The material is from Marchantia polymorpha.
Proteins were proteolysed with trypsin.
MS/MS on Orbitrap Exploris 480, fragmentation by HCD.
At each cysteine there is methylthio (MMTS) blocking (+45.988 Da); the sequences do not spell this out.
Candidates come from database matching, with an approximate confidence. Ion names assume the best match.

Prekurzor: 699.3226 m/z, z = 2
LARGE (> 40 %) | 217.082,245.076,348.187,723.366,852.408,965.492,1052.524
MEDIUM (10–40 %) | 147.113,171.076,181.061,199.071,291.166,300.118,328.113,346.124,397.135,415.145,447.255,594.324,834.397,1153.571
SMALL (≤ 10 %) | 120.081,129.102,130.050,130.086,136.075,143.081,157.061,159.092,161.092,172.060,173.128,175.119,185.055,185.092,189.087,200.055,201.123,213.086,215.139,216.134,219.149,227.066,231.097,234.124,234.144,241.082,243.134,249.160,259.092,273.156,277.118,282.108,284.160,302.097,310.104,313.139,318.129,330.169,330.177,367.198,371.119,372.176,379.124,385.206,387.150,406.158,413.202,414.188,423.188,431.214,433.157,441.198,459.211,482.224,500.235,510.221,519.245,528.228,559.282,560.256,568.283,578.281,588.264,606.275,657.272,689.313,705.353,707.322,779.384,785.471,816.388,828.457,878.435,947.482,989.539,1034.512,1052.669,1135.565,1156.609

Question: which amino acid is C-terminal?
Lysine (K).

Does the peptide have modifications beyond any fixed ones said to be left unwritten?
Nope.

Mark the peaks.
147.113: y1
234.144: y2
291.166: y3
348.187: y4
447.255: y5
594.324: y6
723.366: y7
852.408: y8
965.492: y9
1052.524: y10
1153.571: y11
245.076: b2
346.124: b3
433.157: b4
129.102: y1-18
130.086: y1-17
216.134: y2-18
273.156: y3-18
330.177: y4-18
705.353: y7-18
834.397: y8-18
947.482: y9-18
1034.512: y10-18
1135.565: y11-18
568.283: y11-18^2
227.066: b2-18
328.113: b3-18
415.145: b4-18
528.228: b5-18
657.272: b6-18
217.082: a2
318.129: a3
161.092: int(TS-28)
171.076: int(TS-18)
173.128: int(SL-28)
189.087: int(TS)
201.123: int(SL)
213.086: int(ET-18)
215.139: int(LE-28)
231.097: int(ET)
241.082: int(EE-18)
243.134: int(LE)
259.092: int(EE)
277.118: int(EF)
372.176: int(LEE)
406.158: int(EEF)
431.214: int(ETSL)
459.211: int(SLEE)
519.245: int(LEEF)
120.081: immonium F

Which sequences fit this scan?
DETSLEEFVGGSK
Probability correct: 99%

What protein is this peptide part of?
Eukaryotic translation initiation factor 5B (AXG93_4242s1090, A0A176VVP8), residues 106 to 118; number of other genes with the same peptide: 1.